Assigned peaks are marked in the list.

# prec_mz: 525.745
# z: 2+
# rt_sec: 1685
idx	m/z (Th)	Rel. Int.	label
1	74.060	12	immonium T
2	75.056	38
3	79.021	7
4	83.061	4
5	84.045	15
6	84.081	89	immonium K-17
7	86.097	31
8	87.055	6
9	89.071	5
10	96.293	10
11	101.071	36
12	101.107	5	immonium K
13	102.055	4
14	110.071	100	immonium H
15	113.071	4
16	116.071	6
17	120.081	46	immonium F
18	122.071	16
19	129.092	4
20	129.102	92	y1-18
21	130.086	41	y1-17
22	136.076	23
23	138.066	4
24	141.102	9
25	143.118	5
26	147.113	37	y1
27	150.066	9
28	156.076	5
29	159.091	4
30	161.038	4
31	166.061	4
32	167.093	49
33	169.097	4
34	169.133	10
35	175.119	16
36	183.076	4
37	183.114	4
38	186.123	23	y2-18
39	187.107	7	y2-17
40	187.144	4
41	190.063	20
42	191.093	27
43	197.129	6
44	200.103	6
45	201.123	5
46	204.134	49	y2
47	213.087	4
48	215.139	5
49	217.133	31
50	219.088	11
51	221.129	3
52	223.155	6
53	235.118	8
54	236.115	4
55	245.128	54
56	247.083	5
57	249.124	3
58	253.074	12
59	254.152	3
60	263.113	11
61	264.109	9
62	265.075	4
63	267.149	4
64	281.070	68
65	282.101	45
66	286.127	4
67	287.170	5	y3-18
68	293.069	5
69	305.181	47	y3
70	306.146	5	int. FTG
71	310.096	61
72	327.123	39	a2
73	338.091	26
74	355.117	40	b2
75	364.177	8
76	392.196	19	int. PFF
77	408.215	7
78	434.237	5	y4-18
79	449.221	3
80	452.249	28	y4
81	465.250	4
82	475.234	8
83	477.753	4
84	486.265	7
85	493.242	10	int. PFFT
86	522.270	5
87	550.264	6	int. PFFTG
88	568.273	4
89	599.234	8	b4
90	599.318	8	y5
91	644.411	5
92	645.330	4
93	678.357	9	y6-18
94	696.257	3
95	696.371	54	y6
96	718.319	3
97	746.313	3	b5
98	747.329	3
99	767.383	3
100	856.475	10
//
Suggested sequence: C[Carbamidomethyl]H[Carbamidomethyl]PFFTGK
Match probability: 55%
Other candidates: [Carbamidomethyl]-C[Carbamidomethyl]HPFFTGK (35%)
The peaks do not settle the modification site.
Source protein: Large ribosomal subunit protein bL31 (rpmE, P0A7N0)

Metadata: The sample was obtained from Escherichia coli. The digesting enzyme was trypsin. Setup: Q Exactive, HCD.